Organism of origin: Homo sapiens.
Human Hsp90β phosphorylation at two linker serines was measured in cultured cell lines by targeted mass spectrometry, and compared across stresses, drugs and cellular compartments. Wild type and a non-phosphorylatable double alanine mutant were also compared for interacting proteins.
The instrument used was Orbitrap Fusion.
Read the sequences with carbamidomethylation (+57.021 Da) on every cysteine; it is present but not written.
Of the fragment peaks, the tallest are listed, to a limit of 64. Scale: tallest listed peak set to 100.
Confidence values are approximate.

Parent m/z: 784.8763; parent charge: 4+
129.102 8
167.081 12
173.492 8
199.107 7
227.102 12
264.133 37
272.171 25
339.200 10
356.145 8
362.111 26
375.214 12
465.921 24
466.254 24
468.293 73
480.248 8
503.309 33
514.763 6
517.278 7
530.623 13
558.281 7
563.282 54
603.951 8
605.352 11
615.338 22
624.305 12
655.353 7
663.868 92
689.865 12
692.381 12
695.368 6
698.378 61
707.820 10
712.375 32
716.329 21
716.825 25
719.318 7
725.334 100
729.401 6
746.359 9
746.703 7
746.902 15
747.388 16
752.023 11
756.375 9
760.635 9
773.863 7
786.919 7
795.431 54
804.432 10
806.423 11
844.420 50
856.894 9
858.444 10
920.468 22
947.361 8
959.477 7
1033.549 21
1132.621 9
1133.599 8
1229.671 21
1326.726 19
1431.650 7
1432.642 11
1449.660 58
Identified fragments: 725.33 -> b13++ | 663.87 -> y12++ | 468.29 -> y4 | 698.38 -> y13-H3PO4++ | 1449.66 -> b13 | 795.43 -> y15-H3PO4++ | 563.28 -> y15+++ | 844.42 -> y15++ | 503.31 -> b4 | 712.38 -> b6-NH3 | 362.11 -> internal PPS(ph) | 716.83 -> b13-NH3++ | 272.17 -> y2 | 920.47 -> y8 | 615.34 -> y11++ | 716.33 -> b13-H2O++ | 1033.55 -> y9 | 1229.67 -> y11 | 1326.73 -> y12 | 746.90 -> y14-H3PO4++ | 624.31 -> b11++ | 375.21 -> b3 | 692.38 -> y6 | 227.10 -> internal PE | 605.35 -> y5 | 1432.64 -> b13-NH3 | 806.42 -> y7 | 858.44 -> b7 | 1132.62 -> y10 | 856.89 -> b16-H3PO4++ | 356.15 -> internal PEE | 480.25 -> b8++ | 517.28 -> y9++ | 1431.65 -> b13-H2O | 558.28 -> b10-H2O++ | 655.35 -> y12-NH3++ | 773.86 -> b14++ | 199.11 -> internal PE-CO | 514.76 -> b9-H2O++ | 729.40 -> b6
Putative IDs:
1) RAFKPEETSSNSDPPS(ph)PPVLNNSHPVPR - 0.99
Chemical formula: C132H207N40O47P | Theoretical neutral mass: 3135.4775 Da | Share of listed intensity explained: 78% | Bonds covered: 18 of 27 | Species: Homo sapiens | Neutral mass: 3135.476 Da | Order not fixed by the main ion series: R1-F3, P5-E6, S9-N11, S12-D13, P15-S16, P25-V26, P27-R28